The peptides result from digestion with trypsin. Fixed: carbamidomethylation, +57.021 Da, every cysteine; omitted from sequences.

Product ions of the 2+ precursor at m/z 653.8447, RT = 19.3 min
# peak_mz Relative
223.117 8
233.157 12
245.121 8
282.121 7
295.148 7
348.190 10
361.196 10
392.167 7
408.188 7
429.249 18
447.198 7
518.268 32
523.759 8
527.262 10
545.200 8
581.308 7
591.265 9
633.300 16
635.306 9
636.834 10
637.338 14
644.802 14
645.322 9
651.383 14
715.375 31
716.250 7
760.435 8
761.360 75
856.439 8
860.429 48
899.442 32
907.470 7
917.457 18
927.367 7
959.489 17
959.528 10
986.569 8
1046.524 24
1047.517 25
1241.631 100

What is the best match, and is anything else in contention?
LFSVVQDQQSR [99%]

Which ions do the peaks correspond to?
245.121 y(2)-NH3, 348.190 b(3), 429.249 b(4)-H2O, 518.268 y(4), 523.759 y(9)++, 633.300 y(5), 645.322 p-NH3++, 761.360 y(6), 860.429 y(7), 917.457 b(8), 959.489 y(8), 1046.524 y(9)

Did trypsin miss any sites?
Count: 0.

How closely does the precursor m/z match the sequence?
Since the calculated m/z is 653.8411, the error works out to +5.5 ppm.

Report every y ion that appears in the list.
y4, y5, y6, y7, y8 and y9.

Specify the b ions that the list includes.
b3 and b8.